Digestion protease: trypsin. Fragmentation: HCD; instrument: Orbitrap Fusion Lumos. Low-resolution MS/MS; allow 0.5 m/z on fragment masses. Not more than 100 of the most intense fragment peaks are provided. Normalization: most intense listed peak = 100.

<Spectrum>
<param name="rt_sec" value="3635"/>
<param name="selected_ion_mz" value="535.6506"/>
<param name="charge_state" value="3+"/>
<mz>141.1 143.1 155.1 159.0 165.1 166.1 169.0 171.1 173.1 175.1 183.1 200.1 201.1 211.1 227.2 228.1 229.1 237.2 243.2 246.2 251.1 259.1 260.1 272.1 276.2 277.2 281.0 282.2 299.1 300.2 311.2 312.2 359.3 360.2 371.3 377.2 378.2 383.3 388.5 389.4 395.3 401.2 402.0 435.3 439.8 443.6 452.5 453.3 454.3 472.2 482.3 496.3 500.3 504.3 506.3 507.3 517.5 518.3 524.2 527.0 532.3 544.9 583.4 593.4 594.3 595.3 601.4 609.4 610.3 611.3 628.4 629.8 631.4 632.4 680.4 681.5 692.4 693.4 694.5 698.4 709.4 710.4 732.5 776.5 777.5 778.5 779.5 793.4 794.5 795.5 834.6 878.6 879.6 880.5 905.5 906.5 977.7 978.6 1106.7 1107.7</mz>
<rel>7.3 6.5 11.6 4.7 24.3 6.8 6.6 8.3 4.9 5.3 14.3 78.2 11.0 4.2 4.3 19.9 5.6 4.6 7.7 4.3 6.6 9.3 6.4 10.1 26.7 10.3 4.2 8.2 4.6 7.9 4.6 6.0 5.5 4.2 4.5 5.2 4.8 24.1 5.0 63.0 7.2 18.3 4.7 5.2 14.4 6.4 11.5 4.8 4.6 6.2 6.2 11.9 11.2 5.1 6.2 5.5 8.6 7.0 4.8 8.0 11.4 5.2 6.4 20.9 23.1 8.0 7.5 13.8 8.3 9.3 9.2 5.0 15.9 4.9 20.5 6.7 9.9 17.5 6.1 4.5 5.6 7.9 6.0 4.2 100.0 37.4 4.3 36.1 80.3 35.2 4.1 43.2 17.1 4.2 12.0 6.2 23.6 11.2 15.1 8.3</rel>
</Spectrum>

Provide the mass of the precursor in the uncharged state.
It comes to 1603.930 Da, via (m/z − 1.00728) × 3.

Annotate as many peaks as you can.
246.2 -> y2 +VK, 383.3 -> y3 +H, 496.3 -> y4 +L, 609.4 -> y5 +L, 680.4 -> y6 +A, 777.5 -> y7 +P, 389.4 -> y7^2, 878.6 -> y8 +T, 439.8 -> y8^2, 977.7 -> y9 +V, 1106.7 -> y10 +E, 228.1 -> b2 +NL, 628.4 -> b6, 211.1 -> b2-17, 311.2 -> b3-18, 312.2 -> b3-17, 482.3 -> b5-17, 709.4 -> b7-18, 200.1 -> a2, 681.5 -> y6 isotope, 778.5 -> y7 isotope, 879.6 -> y8 isotope, 978.6 -> y9 isotope, 1107.7 -> y10 isotope

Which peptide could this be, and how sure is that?
1. NLTGLEVTPALLHVK, very strong

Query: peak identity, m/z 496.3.
It is y4 at m/z 496.3: the last 4 residues (LHVK), charge 1+.